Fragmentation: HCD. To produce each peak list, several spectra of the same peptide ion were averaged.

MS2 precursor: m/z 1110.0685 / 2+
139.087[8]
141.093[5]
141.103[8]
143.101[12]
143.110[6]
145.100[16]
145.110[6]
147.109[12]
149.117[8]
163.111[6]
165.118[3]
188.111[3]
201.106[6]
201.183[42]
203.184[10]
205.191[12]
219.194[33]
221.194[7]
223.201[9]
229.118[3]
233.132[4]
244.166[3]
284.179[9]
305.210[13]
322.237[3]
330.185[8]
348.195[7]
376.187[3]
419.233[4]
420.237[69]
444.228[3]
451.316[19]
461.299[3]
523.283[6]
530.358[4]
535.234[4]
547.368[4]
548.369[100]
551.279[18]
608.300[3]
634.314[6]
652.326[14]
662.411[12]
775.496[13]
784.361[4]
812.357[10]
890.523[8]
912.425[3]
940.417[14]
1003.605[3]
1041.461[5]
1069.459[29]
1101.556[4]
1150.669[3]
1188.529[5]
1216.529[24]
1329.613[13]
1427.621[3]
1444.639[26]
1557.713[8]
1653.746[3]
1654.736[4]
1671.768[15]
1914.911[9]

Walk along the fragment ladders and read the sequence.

The precursor appears at m/z 1110.0685 with charge 2+; its neutral mass is 2218.122 Da.

y series, C-terminal residue first, counted from water plus a proton (19.018):
y1 451.316: +432.298 = K(+304.21)
y2 548.369: +97.053 = P
y3 662.411: +114.042 = N
y4 775.496: +113.085 = L/I
y5 890.523: +115.027 = D
y6 1003.605: +113.082 = L/I
y7 1150.669: +147.064 = F
From the last y ion to the whole peptide (MH+): 1068.46 = a gap (residues unknown)

Start at 1.007 (a proton) and follow the b series from the N-terminus:
b1 420.237: +419.230 = D with the terminal +304.21
b2 551.279: +131.042 = M
b3 652.326: +101.047 = T
b ion 812.357: +160.031 = a gap that may be C + G (this step gives no order)
b ion 940.417: +128.060 = Q
b ion 1069.459: +129.042 = E
b ion 1216.529: +147.070 = F
b ion 1329.613: +113.084 = L/I
b ion 1444.639: +115.026 = D
b ion 1557.713: +113.074 = L/I
b ion 1671.768: +114.055 = N
Step from the final b ion to the whole peptide (MH+ - H2O): 529.35 = a gap that may be K(+304.21) + P (this step gives no order)

The steps fix [+304.2054]-DMT<gap 160.031>QEFLDLNPK[+304.2054], where a mass stands for residues that they leave open. Each L may be isoleucine.

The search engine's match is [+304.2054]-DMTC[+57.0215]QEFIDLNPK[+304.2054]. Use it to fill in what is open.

160.031 = C[+57.0215] (calculated 160.031)
Its calculated mass is 2218.122 Da, and the precursor gives 2218.122.

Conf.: 99%
Ion assignments:
int ID 229.118
whole tag 305.210
int FID 376.187
b1 420.237
y1 451.316
a2 523.283
y2-H2O 530.358
y2 548.369
b2 551.279
b3-H2O 634.314
b3 652.326
y3 662.411
y4 775.496
a4 784.361
b4 812.357
y5 890.523
a5 912.425
b5 940.417
y6 1003.605
a6 1041.461
b6 1069.459
prec-NH3(2+) 1101.556
y7 1150.669
a7 1188.529
b7 1216.529
b8 1329.613
b9-NH3 1427.621
b9 1444.639
b10 1557.713
b11-H2O 1653.746
b11-NH3 1654.736
b11 1671.768